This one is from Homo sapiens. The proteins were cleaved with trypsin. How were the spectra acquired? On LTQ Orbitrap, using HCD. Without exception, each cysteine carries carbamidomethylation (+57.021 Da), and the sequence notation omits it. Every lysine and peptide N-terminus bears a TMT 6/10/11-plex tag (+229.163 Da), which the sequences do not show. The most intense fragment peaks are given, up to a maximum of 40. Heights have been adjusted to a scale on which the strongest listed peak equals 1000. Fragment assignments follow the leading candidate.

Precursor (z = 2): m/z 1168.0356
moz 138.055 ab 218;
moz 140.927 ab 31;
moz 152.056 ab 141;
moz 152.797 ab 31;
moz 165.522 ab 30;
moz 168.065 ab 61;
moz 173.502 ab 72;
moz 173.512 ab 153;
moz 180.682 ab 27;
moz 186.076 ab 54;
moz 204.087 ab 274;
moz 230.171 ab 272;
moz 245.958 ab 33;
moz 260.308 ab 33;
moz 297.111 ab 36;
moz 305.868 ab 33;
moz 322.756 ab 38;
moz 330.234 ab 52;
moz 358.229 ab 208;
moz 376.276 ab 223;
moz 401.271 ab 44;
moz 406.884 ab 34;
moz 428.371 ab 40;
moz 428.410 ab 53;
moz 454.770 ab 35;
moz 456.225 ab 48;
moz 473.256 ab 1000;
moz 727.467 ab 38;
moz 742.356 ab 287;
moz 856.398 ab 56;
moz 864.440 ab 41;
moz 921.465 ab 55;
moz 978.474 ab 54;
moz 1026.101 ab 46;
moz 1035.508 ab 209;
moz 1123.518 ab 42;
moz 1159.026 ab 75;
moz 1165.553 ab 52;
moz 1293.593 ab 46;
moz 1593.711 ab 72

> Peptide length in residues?
It contains 19 residues.

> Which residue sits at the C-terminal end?
Lysine (K)

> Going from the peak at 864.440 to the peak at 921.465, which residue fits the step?
The step is 57.025; glycine (G) has residue mass 57.021 and matches it.

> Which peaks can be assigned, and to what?
376.276 [y1 +K], 864.440 [y7], 921.465 [y8 +G], 1035.508 [y10 +GG], 1293.593 [y12 +EE], 1593.711 [y14 +NW], 358.229 [b1 +Q], 473.256 [b2 +D], 742.356 [b5 +PGD], 856.398 [b6 +N], 456.225 [b2-NH3], 330.234 [a1], 1159.026 [precursor-H2O^2], 230.171 [tag ion]

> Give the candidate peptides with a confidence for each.
QDPGDNWEEGGGGGGGMEK
Match probability: 99%